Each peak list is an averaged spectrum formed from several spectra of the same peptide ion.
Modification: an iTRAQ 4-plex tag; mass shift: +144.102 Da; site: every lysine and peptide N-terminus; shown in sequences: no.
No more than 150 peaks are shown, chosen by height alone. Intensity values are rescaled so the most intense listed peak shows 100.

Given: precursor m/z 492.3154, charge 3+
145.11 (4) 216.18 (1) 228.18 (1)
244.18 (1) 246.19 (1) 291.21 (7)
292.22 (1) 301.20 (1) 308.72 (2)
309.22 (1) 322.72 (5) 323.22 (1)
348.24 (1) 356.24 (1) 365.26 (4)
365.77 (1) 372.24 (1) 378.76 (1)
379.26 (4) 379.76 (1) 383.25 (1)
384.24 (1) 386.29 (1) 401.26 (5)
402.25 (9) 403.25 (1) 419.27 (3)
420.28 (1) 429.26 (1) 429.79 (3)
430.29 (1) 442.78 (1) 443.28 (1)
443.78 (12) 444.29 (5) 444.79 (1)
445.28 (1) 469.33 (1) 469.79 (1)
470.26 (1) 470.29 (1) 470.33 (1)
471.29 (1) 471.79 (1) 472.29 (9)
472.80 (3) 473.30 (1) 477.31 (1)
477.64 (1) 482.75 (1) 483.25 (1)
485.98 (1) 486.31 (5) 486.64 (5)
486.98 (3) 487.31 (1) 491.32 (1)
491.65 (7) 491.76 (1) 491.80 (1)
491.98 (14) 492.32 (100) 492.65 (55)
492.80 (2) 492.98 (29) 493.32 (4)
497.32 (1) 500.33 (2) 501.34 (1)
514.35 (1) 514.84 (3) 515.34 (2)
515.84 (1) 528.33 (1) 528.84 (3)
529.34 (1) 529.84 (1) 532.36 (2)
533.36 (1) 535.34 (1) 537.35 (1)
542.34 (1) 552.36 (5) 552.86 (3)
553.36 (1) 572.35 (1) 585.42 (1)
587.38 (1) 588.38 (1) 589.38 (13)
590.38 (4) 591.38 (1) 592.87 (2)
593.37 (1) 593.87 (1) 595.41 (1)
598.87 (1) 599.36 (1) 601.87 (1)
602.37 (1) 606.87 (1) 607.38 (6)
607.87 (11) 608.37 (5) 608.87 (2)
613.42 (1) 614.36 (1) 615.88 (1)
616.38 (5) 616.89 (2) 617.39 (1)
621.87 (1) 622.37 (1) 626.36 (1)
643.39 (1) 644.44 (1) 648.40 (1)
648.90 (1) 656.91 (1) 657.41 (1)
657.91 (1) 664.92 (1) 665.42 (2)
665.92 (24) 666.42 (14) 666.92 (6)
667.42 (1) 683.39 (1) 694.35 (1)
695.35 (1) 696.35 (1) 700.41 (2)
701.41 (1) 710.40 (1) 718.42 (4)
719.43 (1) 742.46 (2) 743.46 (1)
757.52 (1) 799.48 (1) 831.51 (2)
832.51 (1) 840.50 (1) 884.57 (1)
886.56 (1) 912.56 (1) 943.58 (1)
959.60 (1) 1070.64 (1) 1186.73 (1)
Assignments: tag ion 145.11, a1 216.18, b1 244.18, y1 291.21, y1 iso1 292.22, b3 2+ 322.72, b3 2+ iso1 323.22, b2 372.24, b4 2+ 379.26, b4 2+ iso1 379.76, KL internal 386.29, y2-H2O 401.26, y2-NH3 402.25, y2-NH3 iso1 403.25, y2 419.27, y2 iso1 420.28, b5 2+ 443.78, b5 2+ iso1 444.29, b5 2+ iso2 444.79, b6 2+ 472.29, b6 2+ iso1 472.80, b6 2+ iso2 473.30, precursor-H2O 3+ 486.31, precursor-NH3 3+ 486.64, precursor-NH3 3+ iso1 486.98, precursor-NH3 3+ iso2 487.31, precursor 3+ 492.32, precursor 3+ iso1 492.65, precursor 3+ iso2 492.98, precursor 3+ iso3 493.32, KLE-H2O internal 497.32, y3-H2O 514.35, KLE internal 515.34, b7 2+ 528.84, b7 2+ iso1 529.34, b7 2+ iso2 529.84, y3 532.36, y3 iso1 533.36, y7 2+ 552.36, y7 2+ iso1 552.86, y7 2+ iso2 553.36, y4-NH3 572.35, y4 589.38, y4 iso1 590.38, y4 iso2 591.38, b8 2+ 592.87, b8 2+ iso1 593.37, b8 2+ iso2 593.87, y8-H2O 2+ 607.38, y8-NH3 2+ 607.87, y8-NH3 2+ iso1 608.37, y8-NH3 2+ iso2 608.87, y8 2+ 616.38, y8 2+ iso1 616.89, y8 2+ iso2 617.39, QKLE internal 643.39, b3 644.44, y5-H2O 700.41, y5-H2O iso1 701.41, y5 718.42, y5 iso1 719.43, b4 757.52, y6 831.51, y6 iso1 832.51, b5 886.56, b6 943.58
ID: VQKLEGIQK [0.99]
Elemental formula: C58[13C]9H119N16[15N]3O17; Calculated mass: 1473.9244 Da; Intensity explained: 74%; Bonds covered: 8 of 8; Stretches of unproven order: none

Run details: The biological material was derived from Plasmodium falciparum. The data were collected using HCD fragmentation.